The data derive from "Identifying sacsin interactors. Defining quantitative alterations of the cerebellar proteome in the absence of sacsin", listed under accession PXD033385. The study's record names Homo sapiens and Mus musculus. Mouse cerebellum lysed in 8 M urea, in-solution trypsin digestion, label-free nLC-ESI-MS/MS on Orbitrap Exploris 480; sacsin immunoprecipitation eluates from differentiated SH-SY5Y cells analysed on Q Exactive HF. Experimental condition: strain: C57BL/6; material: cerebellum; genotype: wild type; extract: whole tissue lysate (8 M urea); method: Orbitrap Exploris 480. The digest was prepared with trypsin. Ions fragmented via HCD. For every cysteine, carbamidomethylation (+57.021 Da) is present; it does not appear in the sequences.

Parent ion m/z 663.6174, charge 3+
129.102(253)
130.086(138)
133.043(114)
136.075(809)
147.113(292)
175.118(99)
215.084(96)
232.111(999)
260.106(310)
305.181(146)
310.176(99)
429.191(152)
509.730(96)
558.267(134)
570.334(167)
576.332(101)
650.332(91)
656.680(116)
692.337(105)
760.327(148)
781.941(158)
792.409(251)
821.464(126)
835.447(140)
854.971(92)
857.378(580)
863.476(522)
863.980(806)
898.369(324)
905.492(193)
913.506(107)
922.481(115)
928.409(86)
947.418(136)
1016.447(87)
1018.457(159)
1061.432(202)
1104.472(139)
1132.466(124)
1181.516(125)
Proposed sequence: YRDNYEGYAPSDGYYR, 0.90
Modifications: none
Elemental formula: C89H117N23O30
Explained intensity: 31%
Cleavages seen: 6 of 15
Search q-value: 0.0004
Protein: Synaptic vesicle glycoprotein 2B (Sv2b, Q8BG39)
Position in protein: 6-21
Species: Mus musculus
Precursor neutral mass: 1987.830 Da
Residues whose order the peaks leave open: Y1-G7, S11-D12, G13-Y15
Ions assigned: 136.075 = immonium Y, 175.118 = y1, 429.191 = y7++, 558.267 = y4, 760.327 = y6, 857.378 = y7, 898.369 = b7, 928.409 = y8, 1061.432 = b8, 1104.472 = a9, 1132.466 = b9
Probable second peptide in the scan: CVYYRKPLLESGTLGTK (3+, m/z 662.36): 147.113 = y1, 260.106 = b2, 305.181 = y3, 576.332 = y6, 792.409 = y8, 905.492 = y9